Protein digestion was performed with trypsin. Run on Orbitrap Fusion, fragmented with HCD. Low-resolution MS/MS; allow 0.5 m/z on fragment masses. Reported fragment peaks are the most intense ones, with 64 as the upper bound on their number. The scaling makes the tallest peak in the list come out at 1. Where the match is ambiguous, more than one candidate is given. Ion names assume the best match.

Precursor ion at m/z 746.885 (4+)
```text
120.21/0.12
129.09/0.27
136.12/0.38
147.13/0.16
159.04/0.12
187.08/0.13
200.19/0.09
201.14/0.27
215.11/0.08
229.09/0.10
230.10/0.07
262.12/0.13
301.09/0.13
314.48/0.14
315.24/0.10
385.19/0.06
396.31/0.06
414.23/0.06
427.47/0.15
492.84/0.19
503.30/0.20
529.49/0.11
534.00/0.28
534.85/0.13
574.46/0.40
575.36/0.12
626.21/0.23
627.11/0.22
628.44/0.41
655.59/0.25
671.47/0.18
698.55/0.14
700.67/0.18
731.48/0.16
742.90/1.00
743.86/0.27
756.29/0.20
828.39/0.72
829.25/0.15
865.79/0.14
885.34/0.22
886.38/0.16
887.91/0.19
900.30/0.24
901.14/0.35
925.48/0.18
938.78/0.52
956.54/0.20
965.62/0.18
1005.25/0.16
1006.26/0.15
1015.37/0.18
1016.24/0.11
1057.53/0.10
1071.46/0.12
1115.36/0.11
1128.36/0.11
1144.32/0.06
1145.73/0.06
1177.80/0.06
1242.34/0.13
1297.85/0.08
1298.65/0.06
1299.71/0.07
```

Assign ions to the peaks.
a1 or y1-H2O 129.09, y1 147.13, y2 262.12, b3 385.19, y4 503.30, b9^2+ 529.49, y6 731.48, b6 756.29, b21^3+ 828.39, b7 885.34, b7 iso1 886.38, y15^2+ 900.30, y17^2+ 1015.37, b9 1057.53, y9-NH3 or b18^2+ 1071.46, y19^2+ 1115.36, b11 1299.71

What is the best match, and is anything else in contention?
RLDELEEATKNLQRAEDELLDLQDK
P(correct): 99%

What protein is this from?
Leucine zipper protein 1 (Luzp1, Q8R4U7), residues 26 to 50.

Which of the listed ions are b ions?
b3, b6, b7, b9, b11 and b21.

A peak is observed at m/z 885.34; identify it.
m/z 885.34, ion b7, the first 7 residues (RLDELEE), charge 1+.

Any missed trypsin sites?
After R1, K10 and R14; 3 in total.